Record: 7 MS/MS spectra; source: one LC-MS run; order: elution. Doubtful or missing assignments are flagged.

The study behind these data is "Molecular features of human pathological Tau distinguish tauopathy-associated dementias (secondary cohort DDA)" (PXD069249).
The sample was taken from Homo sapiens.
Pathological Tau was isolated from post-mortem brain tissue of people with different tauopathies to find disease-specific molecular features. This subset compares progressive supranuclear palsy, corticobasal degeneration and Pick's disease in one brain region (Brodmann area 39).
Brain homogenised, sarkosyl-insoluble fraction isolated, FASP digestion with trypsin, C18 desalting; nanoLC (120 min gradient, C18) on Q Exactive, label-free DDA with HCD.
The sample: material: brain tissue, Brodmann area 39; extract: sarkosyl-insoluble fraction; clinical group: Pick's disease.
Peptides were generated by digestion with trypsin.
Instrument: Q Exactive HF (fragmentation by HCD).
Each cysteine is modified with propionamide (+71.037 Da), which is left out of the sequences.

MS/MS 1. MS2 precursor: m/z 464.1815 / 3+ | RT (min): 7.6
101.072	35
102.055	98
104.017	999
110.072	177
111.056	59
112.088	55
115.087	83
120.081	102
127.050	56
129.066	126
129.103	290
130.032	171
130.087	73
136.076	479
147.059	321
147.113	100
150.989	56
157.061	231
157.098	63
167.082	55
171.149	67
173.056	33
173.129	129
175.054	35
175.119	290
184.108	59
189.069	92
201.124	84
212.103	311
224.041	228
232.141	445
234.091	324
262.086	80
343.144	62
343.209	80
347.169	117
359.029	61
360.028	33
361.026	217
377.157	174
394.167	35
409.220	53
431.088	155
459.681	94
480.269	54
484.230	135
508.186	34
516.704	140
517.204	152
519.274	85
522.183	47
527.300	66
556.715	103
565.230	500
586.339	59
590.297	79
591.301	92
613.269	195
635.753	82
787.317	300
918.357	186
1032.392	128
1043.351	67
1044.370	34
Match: CSPNMCEHDGR (confidence 0.99)
Modified residues: only the fixed ones | Theoretical neutral mass: 1389.5224 Da | Mass error: +0.2 ppm | Residues whose order the peaks leave open: C1-S2
Assigned peaks: 102.055 (immonium E) | 110.072 (immonium H) | 112.088 (immonium R-NH3) | 147.059 (a1) | 175.119 (y1) | 232.141 (y2) | 234.091 (a2) | 262.086 (b2) | 343.144 (internal PNM) | 347.169 (y3) | 377.157 (y9³⁺) | 459.681 (y7²⁺) | 484.230 (y4) | 508.186 (y8-NH3²⁺) | 516.704 (y8²⁺) | 517.204 (y8²⁺ isotope) | 556.715 (y9-NH3²⁺) | 565.230 (y9²⁺) | 613.269 (y5) | 787.317 (y6) | 918.357 (y7) | 1032.392 (y8) | 1044.370 (b8)

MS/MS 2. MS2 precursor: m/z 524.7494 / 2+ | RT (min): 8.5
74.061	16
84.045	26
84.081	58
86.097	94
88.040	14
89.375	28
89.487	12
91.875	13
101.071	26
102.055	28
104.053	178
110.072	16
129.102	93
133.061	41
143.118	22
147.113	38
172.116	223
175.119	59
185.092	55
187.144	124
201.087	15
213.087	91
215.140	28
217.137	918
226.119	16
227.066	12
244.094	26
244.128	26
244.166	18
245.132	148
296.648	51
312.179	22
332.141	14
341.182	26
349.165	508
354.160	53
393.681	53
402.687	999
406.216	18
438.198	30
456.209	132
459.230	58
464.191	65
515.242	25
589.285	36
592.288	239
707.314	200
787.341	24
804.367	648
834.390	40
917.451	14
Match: MLPDKDCR (confidence 0.99)
Modified residues: only the fixed ones | Theoretical neutral mass: 1047.4841 Da | Mass error: +0.1 ppm | Residues whose order the peaks leave open: none
Assigned peaks: 84.081 (immonium K-NH3) | 86.097 (immonium L/I) | 88.040 (immonium D) | 104.053 (immonium M) | 175.119 (y1) | 185.092 (internal PD-CO) | 213.087 (internal PD) | 217.137 (a2) | 244.128 (internal DK) | 245.132 (b2) | 296.648 (y4²⁺) | 332.141 (y2-NH3) | 341.182 (internal PDK) | 349.165 (y2) | 354.160 (y5²⁺) | 393.681 (y6-H2O²⁺) | 402.687 (y6²⁺) | 456.209 (internal PDKD) | 459.230 (y7²⁺) | 464.191 (y3) | 592.288 (y4) | 707.314 (y5) | 787.341 (y6-NH3) | 804.367 (y6) | 917.451 (y7)

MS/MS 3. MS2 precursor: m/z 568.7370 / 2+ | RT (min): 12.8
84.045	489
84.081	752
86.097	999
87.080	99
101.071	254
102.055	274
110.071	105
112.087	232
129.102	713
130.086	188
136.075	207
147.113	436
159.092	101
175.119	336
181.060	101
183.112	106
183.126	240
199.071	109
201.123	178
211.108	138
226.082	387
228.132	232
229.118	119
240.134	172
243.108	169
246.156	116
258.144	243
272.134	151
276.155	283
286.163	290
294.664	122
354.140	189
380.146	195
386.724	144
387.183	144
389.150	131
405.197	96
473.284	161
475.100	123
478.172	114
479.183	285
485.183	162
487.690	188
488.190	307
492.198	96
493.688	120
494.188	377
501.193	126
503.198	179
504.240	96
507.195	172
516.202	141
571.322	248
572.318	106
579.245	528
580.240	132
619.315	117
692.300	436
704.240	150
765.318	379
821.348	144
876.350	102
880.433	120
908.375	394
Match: ENQWCEEK (confidence 0.99)
Modified residues: only the fixed ones | Theoretical neutral mass: 1135.4604 Da | Mass error: -0.9 ppm | Residues whose order the peaks leave open: E1-Q3
Assigned peaks: 84.045 (immonium E-H2O) | 84.081 (immonium K-NH3) | 101.071 (immonium Q) | 102.055 (a1) | 129.102 (y1-H2O) | 130.086 (y1-NH3) | 147.113 (y1) | 159.092 (immonium W) | 226.082 (b2-H2O) | 258.144 (y2-H2O) | 276.155 (y2) | 354.140 (b3-H2O) | 387.183 (y3-H2O) | 405.197 (y3) | 579.245 (y4) | 765.318 (y5) | 876.350 (y6-NH3)

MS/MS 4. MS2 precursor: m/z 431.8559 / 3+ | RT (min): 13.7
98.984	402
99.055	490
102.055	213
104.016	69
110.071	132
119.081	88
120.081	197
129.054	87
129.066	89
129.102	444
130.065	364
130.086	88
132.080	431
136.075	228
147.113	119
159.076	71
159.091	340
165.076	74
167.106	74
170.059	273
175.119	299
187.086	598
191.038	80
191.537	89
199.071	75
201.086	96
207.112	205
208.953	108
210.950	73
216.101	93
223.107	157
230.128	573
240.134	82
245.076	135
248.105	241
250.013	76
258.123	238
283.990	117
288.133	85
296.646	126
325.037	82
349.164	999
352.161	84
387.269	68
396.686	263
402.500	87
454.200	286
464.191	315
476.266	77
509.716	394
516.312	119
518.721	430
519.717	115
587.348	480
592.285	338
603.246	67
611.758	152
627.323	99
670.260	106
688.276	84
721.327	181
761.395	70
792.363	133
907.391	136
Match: AWEDAEKDCR (confidence 0.99)
Modified residues: only the fixed ones | Theoretical neutral mass: 1292.5456 Da | Mass error: +0.2 ppm | Residues whose order the peaks leave open: none
Assigned peaks: 102.055 (immonium E) | 159.091 (immonium W) | 175.119 (y1) | 201.086 (internal AE) | 230.128 (a2) | 245.076 (internal ED) | 258.123 (b2) | 288.133 (y4-NH3²⁺) | 296.646 (y4²⁺) | 349.164 (y2) | 352.161 (y5-H2O²⁺) | 396.686 (y6²⁺) | 454.200 (y7²⁺) | 464.191 (y3) | 509.716 (y8-H2O²⁺) | 518.721 (y8²⁺) | 592.285 (y4) | 603.246 (y9-NH3²⁺) | 611.758 (y9²⁺) | 721.327 (y5) | 792.363 (y6) | 907.391 (y7)

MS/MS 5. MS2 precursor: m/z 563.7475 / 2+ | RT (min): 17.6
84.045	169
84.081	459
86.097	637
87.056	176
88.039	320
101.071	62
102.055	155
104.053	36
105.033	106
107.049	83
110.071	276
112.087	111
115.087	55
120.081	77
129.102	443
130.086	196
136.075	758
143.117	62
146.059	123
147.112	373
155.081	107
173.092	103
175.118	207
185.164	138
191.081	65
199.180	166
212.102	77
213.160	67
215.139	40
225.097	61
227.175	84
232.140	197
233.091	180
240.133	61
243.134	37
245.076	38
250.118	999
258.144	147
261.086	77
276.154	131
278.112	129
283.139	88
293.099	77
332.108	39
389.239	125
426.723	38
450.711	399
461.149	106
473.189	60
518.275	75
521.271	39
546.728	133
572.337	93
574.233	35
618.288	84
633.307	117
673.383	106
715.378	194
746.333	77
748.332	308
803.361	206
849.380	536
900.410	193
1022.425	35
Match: no peptide assigned

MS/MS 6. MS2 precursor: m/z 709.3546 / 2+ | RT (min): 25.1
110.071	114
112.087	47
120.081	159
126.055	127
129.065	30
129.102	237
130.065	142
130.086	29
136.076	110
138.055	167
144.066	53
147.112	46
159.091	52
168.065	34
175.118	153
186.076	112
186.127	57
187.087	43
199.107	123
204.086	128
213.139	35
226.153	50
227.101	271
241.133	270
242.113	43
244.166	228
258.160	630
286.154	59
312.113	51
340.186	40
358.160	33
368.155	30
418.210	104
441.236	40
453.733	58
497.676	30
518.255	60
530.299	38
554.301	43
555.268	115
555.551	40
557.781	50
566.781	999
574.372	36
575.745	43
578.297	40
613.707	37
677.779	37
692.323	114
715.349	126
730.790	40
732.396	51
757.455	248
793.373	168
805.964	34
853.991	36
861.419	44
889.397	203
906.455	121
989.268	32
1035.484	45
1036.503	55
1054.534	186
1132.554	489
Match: WVPEITHHCPK (confidence 0.99)
Modified residues: only the fixed ones | Theoretical neutral mass: 1416.6972 Da | Mass error: -1.8 ppm | Residues whose order the peaks leave open: W1-V2
Assigned peaks: 110.071 (immonium H) | 129.102 (y1-H2O) | 130.086 (y1-NH3) | 147.112 (y1) | 159.091 (immonium W) | 199.107 (internal PE-CO) | 226.153 (y2-H2O) | 227.101 (internal PE) | 244.166 (y2) | 258.160 (a2) | 286.154 (b2) | 312.113 (internal HC) | 340.186 (internal PEI) | 418.210 (y3) | 453.733 (y7²⁺) | 518.255 (y8²⁺) | 555.268 (y4) | 557.781 (y9-H2O²⁺) | 566.781 (y9²⁺) | 692.323 (y5) | 715.349 (internal PEITHH) | 793.373 (y6) | 906.455 (y7) | 1132.554 (y9)

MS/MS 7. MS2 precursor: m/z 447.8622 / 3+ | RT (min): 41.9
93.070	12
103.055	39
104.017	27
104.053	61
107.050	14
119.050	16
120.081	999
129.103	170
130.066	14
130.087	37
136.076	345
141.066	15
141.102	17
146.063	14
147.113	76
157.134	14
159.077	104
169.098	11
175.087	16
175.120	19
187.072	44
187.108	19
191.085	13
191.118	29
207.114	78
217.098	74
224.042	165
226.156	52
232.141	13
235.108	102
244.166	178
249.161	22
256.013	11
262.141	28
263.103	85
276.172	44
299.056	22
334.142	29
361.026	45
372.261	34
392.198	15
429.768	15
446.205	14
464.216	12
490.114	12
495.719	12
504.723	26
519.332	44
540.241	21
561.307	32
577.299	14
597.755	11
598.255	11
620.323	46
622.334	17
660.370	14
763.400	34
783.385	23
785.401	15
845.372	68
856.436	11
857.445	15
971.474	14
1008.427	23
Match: unassigned